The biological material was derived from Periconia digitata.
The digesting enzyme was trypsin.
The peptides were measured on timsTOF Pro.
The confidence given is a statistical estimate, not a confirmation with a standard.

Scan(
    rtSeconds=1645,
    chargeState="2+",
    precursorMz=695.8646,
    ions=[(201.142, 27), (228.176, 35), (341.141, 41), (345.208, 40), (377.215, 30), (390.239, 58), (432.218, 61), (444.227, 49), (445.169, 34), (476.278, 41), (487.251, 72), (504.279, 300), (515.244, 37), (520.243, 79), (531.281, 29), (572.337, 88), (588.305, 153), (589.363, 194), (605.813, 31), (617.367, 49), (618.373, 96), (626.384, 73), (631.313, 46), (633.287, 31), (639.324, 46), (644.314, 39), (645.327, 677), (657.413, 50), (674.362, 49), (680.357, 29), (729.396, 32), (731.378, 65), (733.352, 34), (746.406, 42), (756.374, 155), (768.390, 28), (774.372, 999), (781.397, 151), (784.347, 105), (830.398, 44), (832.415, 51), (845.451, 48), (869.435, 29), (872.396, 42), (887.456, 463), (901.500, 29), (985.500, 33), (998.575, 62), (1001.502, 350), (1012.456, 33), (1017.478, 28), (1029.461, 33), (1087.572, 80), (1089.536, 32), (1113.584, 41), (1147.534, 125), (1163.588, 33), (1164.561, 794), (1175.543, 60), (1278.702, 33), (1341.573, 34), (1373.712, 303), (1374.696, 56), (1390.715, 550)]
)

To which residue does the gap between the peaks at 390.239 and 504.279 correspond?
Observed difference: 114.040. Matching residue: asparagine (N). Residue mass: 114.043.

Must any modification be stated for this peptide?
No.

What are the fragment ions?
| m/z | ion |
|---|---|
| 432.218 | y3 +QER |
| 531.281 | y4 +V |
| 588.305 | y5 +G |
| 645.327 | y6 +G |
| 774.372 | y7 +E |
| 887.456 | y8 +L |
| 444.227 | y8 2+ |
| 1001.502 | y9 +N |
| 1164.561 | y10 +Y |
| 639.324 | y11 2+ +L |
| 390.239 | b3 +LLY |
| 504.279 | b4 +N |
| 617.367 | b5 +L |
| 746.406 | b6 +E |
| 1087.572 | b10 |
| 869.435 | y8-H2O |
| 1147.534 | y10-NH3 |
| 487.251 | b4-NH3 |

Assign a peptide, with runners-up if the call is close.
LLYNLEGGVQER, probability 99%

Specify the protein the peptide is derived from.
C-1-tetrahydrofolate synthase, cytoplasmic (PDIGIT_LOCUS15398, A0A9W4UXH0), residues 897 to 908.

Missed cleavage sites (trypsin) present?
None were missed.

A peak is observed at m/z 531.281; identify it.
m/z 531.281 is assigned as y4, that is, the last 4 residues (VQER), charge 1+.

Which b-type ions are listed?
b3, b4, b5, b6 and b10.